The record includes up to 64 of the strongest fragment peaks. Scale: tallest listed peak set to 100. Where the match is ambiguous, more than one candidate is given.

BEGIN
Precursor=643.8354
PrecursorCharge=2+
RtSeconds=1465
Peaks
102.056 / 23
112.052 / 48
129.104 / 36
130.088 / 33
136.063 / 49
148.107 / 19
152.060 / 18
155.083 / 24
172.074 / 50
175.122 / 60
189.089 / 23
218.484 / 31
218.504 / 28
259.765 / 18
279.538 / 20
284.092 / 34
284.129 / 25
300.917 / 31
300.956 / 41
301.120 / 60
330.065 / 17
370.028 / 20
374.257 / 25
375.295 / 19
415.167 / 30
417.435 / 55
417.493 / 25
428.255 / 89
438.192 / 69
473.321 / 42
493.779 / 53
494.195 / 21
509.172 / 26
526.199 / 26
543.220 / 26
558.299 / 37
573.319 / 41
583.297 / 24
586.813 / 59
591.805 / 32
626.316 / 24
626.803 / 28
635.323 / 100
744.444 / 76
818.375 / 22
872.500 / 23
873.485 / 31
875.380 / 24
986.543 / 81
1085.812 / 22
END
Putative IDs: {"NGENQVGDVAKR": "99%"}
Modifications: none | Molecular formula: C51H87N19O20 | Bond coverage: 8 of 11 | Precursor neutral mass: 1285.656 Da
Matched peaks:
Imm-E 102.056
b2 172.074
y1 175.122
b3-NH3 284.092
b3 301.120
y3 374.257
b4 415.167
y4 473.321
y9++ 493.779
b5-NH3 526.199
b5 543.220
y10++ 558.299
y11++ 586.813
prec-NH3++ 635.323
y7 744.444
y8 872.500
y9 986.543

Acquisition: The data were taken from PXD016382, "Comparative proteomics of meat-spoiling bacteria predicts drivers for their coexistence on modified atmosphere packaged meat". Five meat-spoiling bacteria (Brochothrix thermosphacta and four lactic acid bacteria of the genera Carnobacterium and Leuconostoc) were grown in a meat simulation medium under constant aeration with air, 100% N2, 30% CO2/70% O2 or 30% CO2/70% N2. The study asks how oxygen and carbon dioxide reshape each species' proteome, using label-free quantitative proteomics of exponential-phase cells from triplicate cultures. Sample details: material: bacterial cells; medium: meat simulation medium; time: exponential growth phase. Proteolysis was carried out with trypsin. The measurements used Q Exactive HF-X as the mass spectrometer and HCD for fragmentation.